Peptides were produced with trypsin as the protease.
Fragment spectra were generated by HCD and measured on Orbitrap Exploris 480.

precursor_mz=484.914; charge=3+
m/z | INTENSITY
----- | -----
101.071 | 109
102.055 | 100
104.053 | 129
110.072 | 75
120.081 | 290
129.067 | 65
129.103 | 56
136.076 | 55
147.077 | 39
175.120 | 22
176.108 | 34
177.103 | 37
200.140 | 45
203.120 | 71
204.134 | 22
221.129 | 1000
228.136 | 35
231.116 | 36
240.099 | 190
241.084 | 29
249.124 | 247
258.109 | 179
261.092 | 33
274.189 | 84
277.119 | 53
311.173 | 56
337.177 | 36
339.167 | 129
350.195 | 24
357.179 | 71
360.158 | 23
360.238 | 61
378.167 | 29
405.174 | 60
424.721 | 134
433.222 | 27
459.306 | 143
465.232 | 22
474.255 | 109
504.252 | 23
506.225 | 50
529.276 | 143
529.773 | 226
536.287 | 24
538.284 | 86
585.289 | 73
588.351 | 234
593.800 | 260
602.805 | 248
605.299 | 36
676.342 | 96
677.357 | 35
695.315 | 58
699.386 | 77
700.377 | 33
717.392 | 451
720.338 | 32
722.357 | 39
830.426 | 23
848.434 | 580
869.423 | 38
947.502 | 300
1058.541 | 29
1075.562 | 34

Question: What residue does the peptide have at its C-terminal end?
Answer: That is lysine (K).

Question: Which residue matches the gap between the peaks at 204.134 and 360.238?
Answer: The peaks are 156.104 apart, matching arginine (R) with residue mass 156.101.

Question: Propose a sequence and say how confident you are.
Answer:
  TFEQVMEEVRGK [99%]

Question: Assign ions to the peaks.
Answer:
ion	m/z
a2+	221.129
y7+	848.434
y6+	717.392
y8+	947.502
Imm-F	120.081
y10-H2O++	593.800
y10++	602.805
b2+	249.124
y5+	588.351
y9-NH3++	529.773
int. EQ-H2O	240.099
int. EQ	258.109
y4+	459.306
y9-H2O++	529.276
y7++	424.721
Imm-M	104.053
int. EQV-H2O	339.167
y8++	474.255
Imm-Q	101.071
Imm-E	102.055
y11++	676.342
y9++	538.284
y6-H2O+	699.386
int. EQV	357.179
y3+	360.238
y1-H2O+	129.103
int. FE	277.119
b4+	506.225
int. QV-CO	200.140
b2-H2O+	231.116
b5+	605.299
int. QV	228.136
y9+	1075.562
int. ME	261.092
y9-NH3+	1058.541
b3+	378.167
y6-H2O++	350.195
y7-H2O+	830.426
b3-H2O+	360.158
y2+	204.134

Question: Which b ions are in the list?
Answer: b2, b3, b4 and b5.

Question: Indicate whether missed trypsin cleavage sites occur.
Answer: 1 in total, after R10.